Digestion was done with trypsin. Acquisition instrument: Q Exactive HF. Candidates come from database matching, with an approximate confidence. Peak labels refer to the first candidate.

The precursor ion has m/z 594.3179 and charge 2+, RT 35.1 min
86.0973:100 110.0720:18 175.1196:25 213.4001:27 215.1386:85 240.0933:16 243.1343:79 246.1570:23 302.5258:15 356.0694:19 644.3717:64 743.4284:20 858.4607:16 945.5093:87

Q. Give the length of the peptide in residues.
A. Residues: 11.

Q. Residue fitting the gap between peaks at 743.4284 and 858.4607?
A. Gap 115.0323: aspartate (D), residue mass 115.0269.

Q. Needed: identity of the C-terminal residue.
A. Arginine, written R.

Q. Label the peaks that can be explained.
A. {"y1+ +R": 175.12, "y2+ +A": 246.16, "y6+": 644.37, "y7+ +V": 743.43, "y8+ +D": 858.46, "y9+ +S": 945.51, "b2+ +LE": 243.13, "a2+": 215.14, "Imm-L/I": 86.10}

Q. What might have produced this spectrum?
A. LESDVAVVEAR (very high)

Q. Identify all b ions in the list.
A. b2.

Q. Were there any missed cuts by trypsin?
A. The peptide contains none.